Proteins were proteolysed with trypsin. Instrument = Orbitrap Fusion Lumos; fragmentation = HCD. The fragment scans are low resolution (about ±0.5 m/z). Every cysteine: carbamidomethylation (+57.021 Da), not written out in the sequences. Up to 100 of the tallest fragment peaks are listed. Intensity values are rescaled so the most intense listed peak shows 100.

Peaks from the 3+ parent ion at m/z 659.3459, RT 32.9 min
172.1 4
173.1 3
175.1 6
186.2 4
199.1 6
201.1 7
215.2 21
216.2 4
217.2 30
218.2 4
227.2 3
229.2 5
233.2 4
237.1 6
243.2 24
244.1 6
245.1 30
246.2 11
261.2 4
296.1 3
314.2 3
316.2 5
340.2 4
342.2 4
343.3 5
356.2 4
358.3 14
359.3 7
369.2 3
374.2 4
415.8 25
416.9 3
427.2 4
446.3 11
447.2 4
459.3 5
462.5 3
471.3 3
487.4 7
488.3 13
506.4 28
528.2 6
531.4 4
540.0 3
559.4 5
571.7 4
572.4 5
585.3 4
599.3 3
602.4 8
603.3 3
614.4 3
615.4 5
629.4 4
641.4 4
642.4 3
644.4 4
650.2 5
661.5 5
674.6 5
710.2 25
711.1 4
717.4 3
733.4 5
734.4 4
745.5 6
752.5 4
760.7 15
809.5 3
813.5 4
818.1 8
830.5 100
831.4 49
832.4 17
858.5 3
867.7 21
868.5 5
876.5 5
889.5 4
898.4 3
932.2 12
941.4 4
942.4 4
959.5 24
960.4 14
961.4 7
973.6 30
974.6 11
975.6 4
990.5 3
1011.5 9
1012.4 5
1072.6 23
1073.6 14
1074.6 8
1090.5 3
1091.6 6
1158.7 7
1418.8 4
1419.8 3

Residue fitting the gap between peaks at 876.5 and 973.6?
For a gap of 97.1, the match is proline (P), with residue mass 97.1.

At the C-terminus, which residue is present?
K, that is, lysine.

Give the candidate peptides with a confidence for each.
IEVDTPYGKPSDDISLVK
Certainty: very high

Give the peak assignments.
y2 +VK (246.2); y4 +SL (446.3); y5 +I (559.4); y6 +D (674.6); y8 +SD (876.5); y9 +P (973.6); y9^2 (487.4); y11 +GK (1158.7); y12^2 +Y (661.5); y13 +P (1418.8); y13^2 (710.2); y14^2 +T (760.7); y15^2 +D (818.1); y16^2 +V (867.7); y17^2 +E (932.2); b2 +IE (243.2); a2 (215.2); a3 (314.2); a10 (1072.6); y4 iso1 (447.2); y9 iso1 (974.6); y13 iso1 (1419.8)

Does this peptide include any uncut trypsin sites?
Missed sites: 0.